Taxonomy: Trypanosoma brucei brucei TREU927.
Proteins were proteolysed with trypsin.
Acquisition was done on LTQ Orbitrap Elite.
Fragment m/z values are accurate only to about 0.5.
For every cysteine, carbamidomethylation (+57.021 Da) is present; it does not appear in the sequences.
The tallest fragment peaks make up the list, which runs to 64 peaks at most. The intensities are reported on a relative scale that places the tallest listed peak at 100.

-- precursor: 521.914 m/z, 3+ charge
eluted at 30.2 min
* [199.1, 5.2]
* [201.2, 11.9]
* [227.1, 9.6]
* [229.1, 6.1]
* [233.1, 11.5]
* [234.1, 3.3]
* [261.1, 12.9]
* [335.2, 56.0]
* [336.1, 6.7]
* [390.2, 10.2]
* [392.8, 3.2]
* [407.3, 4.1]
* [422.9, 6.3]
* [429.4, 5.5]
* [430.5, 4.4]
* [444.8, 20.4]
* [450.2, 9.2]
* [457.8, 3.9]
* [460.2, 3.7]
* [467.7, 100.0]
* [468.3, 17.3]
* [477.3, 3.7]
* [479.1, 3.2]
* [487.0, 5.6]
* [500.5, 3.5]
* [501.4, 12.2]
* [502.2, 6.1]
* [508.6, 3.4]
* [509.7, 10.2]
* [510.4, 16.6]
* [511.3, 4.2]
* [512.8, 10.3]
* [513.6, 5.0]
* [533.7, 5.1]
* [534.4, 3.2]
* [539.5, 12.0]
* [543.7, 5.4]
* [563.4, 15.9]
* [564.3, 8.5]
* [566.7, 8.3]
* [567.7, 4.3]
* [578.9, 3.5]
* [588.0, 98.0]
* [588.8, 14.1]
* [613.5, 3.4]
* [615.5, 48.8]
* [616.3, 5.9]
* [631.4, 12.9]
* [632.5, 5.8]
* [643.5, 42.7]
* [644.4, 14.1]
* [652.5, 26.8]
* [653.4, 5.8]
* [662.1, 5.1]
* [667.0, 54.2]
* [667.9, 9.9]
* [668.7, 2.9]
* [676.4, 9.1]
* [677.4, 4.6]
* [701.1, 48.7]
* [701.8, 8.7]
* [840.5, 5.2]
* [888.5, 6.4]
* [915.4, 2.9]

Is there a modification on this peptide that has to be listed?
No, nothing to report.

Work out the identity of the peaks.
a2 233.1, b2 261.1, y2 335.2, b3 390.2, y6^2 407.3, b7^2 444.8, y3 450.2, y7^2 457.8, y11^3 467.7, b8^2 501.4, y8^2 539.5, y4 563.4, y9^2 588.0, b10^2 615.5, y10-H2O^2 643.5, y10^2 652.5, y5 676.4, y5 13C 677.4, y11^2 701.1, b7 888.5

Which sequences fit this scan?
1) YPEPYTHIIDCR | 99%

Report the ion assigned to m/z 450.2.
m/z 450.2 = y3; the last 3 residues (DCR), charge 1+.